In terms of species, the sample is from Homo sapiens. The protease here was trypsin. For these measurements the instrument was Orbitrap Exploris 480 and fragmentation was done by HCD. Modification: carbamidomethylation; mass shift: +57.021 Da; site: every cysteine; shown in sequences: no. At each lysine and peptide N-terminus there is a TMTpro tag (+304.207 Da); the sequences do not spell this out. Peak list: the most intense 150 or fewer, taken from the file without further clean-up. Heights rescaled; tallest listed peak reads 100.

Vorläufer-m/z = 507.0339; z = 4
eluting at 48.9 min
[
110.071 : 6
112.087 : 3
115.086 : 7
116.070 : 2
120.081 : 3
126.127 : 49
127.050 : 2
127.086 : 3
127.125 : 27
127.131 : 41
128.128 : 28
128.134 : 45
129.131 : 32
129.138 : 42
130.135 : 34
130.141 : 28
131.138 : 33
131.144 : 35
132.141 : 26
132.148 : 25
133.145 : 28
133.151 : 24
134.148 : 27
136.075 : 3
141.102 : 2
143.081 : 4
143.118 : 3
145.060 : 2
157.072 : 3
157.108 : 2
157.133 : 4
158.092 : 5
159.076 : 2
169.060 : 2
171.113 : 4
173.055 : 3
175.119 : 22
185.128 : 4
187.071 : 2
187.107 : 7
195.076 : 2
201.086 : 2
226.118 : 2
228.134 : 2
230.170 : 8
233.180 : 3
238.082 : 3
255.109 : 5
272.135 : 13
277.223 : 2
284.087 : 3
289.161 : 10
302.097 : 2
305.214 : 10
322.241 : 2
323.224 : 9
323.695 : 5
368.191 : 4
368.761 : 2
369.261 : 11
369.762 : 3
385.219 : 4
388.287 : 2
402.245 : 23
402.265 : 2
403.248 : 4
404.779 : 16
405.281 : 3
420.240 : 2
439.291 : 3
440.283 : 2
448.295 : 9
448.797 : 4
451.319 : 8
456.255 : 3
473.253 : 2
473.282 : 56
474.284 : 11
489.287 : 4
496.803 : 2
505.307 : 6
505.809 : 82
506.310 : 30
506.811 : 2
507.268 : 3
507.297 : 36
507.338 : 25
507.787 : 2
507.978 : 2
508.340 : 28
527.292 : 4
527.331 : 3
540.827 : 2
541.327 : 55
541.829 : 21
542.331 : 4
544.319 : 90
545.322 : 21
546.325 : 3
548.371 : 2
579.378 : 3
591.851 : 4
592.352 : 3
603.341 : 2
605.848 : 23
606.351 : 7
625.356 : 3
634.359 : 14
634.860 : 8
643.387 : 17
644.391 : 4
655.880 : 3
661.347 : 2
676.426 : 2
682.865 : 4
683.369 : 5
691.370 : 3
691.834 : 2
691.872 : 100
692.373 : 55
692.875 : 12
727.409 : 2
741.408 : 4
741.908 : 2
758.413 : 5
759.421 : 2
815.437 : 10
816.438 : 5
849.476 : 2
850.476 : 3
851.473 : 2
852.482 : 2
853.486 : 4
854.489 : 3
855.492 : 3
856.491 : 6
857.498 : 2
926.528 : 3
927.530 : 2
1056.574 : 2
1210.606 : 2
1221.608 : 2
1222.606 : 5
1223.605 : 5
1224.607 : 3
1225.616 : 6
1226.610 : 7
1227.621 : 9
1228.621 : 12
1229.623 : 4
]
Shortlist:
  KASDAEGDVAALNR - 0.99
Mods: only the fixed ones
Elemental formula: C73[13C]14H147N21[15N]4O29
Theoretical neutral mass: 2024.1148 Da
Bonds covered: 12 of 13
Source protein: Isoform 2 of Tropomyosin alpha-4 chain (TPM4, P67936-2)
Position in protein: 77-90
Taxon: Homo sapiens
Measured neutral mass: 2024.106 Da
Marked peaks:
691.87  b8^2+
544.32  y5
473.28  y4
692.37  b8^2+ isotope
541.33  b5^2+
126.13  tag reporter
128.13  tag reporter
129.14  tag reporter
127.13  tag reporter
131.14  tag reporter
130.14  tag reporter
131.14  tag reporter
129.13  tag reporter
130.14  tag reporter
133.15  tag reporter
128.13  tag reporter
134.15  tag reporter
127.13  tag reporter
132.14  tag reporter
132.15  tag reporter
133.15  tag reporter
605.85  b6^2+
402.25  y3
175.12  y1
541.83  b5^2+ isotope
545.32  y5 isotope
643.39  y6
404.78  b2^2+
634.36  b7^2+
272.14  y2-17
692.88  b8^2+ 2nd isotope
369.26  b1^2+
474.28  y4 isotope
289.16  y2
815.44  y8
305.21  cleaved tag
448.30  b3^2+
634.86  b7^2+ isotope
606.35  b6^2+ isotope
115.09  internal-AA-28
683.37  b8-18^2+ isotope
816.44  y8 isotope
758.41  y7
158.09  y1-17
385.22  y3-17
682.87  b8-18^2+
157.13  internal-AL-28
741.41  b9^2+
143.08  internal-AA
542.33  b5^2+ 2nd isotope
448.80  b3^2+ isotope
403.25  y3 isotope
185.13  internal-AL
171.11  internal-VA
527.29  y5-17
644.39  y6 isotope
143.12  internal-VA-28
284.09  internal-EGD-18
546.33  y5 2nd isotope
112.09  immonium R-17
369.76  b1^2+ isotope
456.26  y4-17
173.06  internal-GD
439.29  b3-18^2+
405.28  b2^2+ isotope
625.36  b7-18^2+
201.09  internal-AE
145.06  internal-GD-28
228.13  internal-LN
159.08  internal-AS
302.10  internal-EGD
157.11  y1-18
741.91  b9^2+ isotope
496.80  b4-18^2+
187.07  internal-DA
759.42  y7 isotope